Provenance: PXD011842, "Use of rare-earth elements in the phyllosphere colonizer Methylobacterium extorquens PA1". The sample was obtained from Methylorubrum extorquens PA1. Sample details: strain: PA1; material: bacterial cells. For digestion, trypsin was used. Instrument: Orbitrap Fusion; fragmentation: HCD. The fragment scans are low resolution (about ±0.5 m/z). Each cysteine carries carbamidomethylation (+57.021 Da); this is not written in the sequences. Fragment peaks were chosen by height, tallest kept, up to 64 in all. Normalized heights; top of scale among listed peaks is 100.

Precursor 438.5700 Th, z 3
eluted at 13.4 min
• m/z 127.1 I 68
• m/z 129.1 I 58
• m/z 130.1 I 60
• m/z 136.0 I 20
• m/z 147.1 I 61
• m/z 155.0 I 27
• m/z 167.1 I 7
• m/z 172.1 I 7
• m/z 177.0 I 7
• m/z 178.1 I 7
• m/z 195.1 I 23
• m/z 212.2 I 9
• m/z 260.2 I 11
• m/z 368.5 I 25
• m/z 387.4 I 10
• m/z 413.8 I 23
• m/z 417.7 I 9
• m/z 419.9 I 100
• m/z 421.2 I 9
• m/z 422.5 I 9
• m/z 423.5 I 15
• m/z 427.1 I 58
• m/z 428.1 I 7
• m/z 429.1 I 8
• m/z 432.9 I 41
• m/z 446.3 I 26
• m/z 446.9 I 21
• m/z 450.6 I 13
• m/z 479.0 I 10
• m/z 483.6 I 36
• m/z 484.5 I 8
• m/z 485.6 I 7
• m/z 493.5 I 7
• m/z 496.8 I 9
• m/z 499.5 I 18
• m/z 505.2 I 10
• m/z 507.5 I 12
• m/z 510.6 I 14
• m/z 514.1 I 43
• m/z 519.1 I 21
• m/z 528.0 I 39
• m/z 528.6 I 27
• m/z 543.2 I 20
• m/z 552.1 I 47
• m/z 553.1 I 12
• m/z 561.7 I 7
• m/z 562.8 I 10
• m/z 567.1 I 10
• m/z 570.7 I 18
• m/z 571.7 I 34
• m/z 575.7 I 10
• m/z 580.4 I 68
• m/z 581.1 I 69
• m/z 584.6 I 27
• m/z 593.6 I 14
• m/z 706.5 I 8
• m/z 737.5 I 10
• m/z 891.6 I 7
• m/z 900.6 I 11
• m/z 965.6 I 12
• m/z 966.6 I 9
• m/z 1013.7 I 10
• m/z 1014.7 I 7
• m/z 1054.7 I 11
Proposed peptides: {"GPGHTVRGEYLK": 0.99}
Theoretical neutral mass: 1312.6888 Da
Precursor error: -0.5 ppm
Backbone bonds with an ion: 7 of 11
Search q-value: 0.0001
Taxon: Methylorubrum extorquens
Fragment annotation:
  147.1 y1
  260.2 y2
  965.6 y8
  483.6 y8(2+)
  368.5 y9(3+)
  580.4 y10(2+)
  387.4 y10(3+)
  419.9 y11(3+)
  155.0 b2
  212.2 b3
  891.6 b9
  446.3 b9(2+)
  528.0 b10(2+)
  584.6 b11(2+)
  129.1 y1-18
  127.1 a2
  552.1 y4 or y9(2+)
  136.0 Y immonium
  966.6 y8 M+1